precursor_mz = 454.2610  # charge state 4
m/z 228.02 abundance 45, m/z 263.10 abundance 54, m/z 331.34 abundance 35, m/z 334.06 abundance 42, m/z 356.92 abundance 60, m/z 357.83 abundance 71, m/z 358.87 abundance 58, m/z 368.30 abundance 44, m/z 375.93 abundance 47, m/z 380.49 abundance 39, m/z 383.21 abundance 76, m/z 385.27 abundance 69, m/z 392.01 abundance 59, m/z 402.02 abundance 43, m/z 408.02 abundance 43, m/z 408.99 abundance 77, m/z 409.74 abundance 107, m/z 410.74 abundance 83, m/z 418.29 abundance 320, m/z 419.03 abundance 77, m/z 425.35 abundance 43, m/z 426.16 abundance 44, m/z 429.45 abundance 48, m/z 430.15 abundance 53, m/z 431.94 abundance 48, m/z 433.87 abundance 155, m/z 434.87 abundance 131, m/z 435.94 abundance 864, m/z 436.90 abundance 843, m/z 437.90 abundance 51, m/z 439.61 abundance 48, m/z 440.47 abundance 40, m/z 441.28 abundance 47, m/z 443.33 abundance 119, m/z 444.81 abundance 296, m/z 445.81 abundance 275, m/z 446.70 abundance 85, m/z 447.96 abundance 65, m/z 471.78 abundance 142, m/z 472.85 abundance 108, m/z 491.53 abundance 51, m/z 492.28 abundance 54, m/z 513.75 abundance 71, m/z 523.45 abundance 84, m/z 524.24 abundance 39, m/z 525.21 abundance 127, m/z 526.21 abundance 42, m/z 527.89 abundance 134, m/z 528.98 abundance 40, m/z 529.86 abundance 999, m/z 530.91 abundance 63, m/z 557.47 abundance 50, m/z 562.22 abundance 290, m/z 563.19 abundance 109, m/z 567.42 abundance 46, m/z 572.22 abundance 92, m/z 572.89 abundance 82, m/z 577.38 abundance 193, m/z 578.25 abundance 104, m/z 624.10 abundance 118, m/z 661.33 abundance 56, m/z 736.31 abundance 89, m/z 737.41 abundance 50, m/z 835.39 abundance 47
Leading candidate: VKLVKPHDHVVC(cam)VQR
Match probability: 99%
Modified residues: carbamidomethylation on C12; Monoisotopic mass: 1813.0145 Da; Matched intensity: 30%; Bonds covered: 6 of 14; Protein: Pyruvate kinase (CHLRE_06g280950v5, A0A2K3DPM5); Residues: 620-634; Species: Chlamydomonas reinhardtii
Assigned peaks: 562.22 is y4, 661.33 is y5, 624.10 is y10 2+, 529.86 is y13 3+, 527.89 is b9 2+, 577.38 is b10 2+, 418.29 is b11 3+, 471.78 is b12 3+, 563.19 is y4 isotope

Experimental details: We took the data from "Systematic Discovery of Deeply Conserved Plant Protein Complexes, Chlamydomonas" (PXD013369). organism=Chlamydomonas reinhardtii. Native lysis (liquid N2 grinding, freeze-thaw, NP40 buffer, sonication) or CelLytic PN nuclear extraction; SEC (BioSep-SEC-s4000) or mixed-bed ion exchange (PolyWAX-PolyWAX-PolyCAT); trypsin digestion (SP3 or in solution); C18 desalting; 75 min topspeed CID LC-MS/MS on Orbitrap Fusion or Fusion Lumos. Conditions of this sample: run type: fraction series; material: whole cells; fraction: 50. Digestion was done with trypsin. Which fragmentation method? CID. Fragment m/z values are accurate only to about 0.5.